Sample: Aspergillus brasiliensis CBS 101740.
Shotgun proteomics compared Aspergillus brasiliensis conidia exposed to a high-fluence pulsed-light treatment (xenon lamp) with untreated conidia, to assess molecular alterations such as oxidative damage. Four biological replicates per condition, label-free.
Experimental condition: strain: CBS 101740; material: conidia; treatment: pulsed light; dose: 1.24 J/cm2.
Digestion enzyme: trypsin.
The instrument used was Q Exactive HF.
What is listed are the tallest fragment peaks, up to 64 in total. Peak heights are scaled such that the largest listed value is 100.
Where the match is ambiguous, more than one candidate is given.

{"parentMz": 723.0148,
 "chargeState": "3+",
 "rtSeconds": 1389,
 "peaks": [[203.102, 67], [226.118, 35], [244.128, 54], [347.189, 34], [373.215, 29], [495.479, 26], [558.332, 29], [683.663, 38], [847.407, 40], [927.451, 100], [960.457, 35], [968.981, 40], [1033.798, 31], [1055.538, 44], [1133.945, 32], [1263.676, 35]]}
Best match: TEDKTEAEAHKFGTQFAEK
Match probability: 90%
Close rivals: n/a
Formula: C94H143N25O34; Calculated monoisotopic mass: 2166.0229 Da; Mass error: -0.2 ppm; Matched intensity: 62%; Protein: EthD domain-containing protein (ASPBRDRAFT_164061, A0A1L9U3Z6); Position in protein: 20-38; Organism: Aspergillus brasiliensis; Precursor neutral mass: 2166.023 Da
What each peak is:
* 203.102 = a2
* 244.128 = internal DK
* 347.189 = y3
* 847.407 = y15²⁺
* 927.451 = y8
* 960.457 = y17-NH3²⁺
* 968.981 = y17²⁺
* 1055.538 = y9